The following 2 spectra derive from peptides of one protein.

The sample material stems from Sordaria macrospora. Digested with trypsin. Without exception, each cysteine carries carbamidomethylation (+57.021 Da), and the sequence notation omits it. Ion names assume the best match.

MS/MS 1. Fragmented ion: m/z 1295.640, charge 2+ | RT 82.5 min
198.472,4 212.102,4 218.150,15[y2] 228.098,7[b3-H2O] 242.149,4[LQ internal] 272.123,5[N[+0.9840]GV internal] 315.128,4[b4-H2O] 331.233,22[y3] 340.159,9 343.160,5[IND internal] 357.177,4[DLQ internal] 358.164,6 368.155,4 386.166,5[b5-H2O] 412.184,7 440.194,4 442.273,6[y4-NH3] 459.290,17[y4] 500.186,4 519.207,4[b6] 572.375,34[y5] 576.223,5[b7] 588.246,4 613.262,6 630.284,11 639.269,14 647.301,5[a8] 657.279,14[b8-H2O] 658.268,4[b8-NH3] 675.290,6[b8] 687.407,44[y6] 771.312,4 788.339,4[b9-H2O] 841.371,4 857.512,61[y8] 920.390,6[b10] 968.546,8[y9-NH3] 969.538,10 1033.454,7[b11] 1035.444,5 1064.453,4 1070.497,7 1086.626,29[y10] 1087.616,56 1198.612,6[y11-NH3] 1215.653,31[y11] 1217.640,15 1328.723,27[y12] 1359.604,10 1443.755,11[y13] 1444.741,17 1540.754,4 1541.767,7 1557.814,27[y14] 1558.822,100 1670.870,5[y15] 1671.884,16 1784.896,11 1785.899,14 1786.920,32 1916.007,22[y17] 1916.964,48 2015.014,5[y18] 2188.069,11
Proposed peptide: ASSSAN[+0.9840]GVMNINDLETQGIDLQIAK
Match confidence: very strong

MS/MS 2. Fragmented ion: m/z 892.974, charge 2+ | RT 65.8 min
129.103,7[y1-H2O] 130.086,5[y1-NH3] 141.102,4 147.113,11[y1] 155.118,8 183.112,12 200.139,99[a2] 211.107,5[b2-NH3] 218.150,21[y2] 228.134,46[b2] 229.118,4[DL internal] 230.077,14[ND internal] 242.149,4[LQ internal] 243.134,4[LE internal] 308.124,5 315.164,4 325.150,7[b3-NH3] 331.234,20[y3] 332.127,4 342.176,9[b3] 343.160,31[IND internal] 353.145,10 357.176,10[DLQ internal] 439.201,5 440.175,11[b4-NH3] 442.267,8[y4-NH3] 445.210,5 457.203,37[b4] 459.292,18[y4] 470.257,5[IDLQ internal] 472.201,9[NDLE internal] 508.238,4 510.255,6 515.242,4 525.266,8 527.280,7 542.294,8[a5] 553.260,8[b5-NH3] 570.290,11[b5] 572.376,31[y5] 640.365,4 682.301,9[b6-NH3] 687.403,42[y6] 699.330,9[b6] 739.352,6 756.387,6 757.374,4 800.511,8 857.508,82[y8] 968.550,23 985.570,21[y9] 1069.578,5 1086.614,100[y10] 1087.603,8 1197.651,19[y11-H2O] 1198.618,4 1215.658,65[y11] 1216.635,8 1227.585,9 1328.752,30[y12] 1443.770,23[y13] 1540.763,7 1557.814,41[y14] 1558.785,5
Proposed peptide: NINDLETQGIDLQIAK
Match confidence: very strong

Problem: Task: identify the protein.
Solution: Uncharacterized protein (SMACR_00711, A0A8S8ZSX0).

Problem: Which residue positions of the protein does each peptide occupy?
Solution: ASSSANGVMNINDLETQGIDLQIAK (33-57), NINDLETQGIDLQIAK (42-57).

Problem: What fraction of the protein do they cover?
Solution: They cover 14% of the protein, 25 of its 181 residues.